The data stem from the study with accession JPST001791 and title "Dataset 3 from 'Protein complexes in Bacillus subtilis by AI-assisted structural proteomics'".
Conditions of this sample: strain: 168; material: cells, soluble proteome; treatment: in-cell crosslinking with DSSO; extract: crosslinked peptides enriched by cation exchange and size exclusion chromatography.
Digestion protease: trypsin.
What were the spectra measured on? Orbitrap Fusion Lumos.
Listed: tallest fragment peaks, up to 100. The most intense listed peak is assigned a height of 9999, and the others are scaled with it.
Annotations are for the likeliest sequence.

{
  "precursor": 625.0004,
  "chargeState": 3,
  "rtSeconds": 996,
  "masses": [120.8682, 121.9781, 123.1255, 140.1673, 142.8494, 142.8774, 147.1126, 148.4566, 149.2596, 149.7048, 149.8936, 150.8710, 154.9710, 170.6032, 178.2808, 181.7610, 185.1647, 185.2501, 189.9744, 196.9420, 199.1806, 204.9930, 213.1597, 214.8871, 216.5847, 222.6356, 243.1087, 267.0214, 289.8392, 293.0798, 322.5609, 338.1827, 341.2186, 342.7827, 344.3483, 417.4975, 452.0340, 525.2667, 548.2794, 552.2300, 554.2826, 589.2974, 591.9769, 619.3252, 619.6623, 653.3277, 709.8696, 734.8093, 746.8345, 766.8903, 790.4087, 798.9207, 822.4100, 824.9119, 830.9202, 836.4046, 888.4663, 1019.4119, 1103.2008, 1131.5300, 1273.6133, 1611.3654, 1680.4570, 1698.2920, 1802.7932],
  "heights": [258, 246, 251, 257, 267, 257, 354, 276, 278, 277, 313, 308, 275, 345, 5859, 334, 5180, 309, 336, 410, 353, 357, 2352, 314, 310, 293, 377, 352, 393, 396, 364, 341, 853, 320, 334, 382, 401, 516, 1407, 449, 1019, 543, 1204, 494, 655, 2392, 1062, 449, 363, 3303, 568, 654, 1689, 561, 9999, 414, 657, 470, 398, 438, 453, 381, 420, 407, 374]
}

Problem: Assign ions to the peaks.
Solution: 147.1126 = y1 +K, 552.2300 = y4 +EM(+15.99)E, 525.2667 = y8^2, 589.2974 = y9^2 +Q, 653.3277 = y10^2 +Q, 709.8696 = y11^2 +I, 766.8903 = y12^2 +N, 830.9202 = y13^2 +Q, 554.2826 = y13^3, 591.9769 = y14^3 +I, 213.1597 = b2 +VI, 341.2186 = b3 +Q, 798.9207 = y13-CH4SO^2, 822.4100 = y13-NH3^2, 790.4087 = b13-H2O^2, 185.1647 = a2, 619.3252 = prec-NH3^3, 243.1087 = internal QN, 619.6623 = prec-NH3^3 isotope

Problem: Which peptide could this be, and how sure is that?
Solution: VIQNIQQIVREEM(+15.99)EK
Chance of being right: 0.99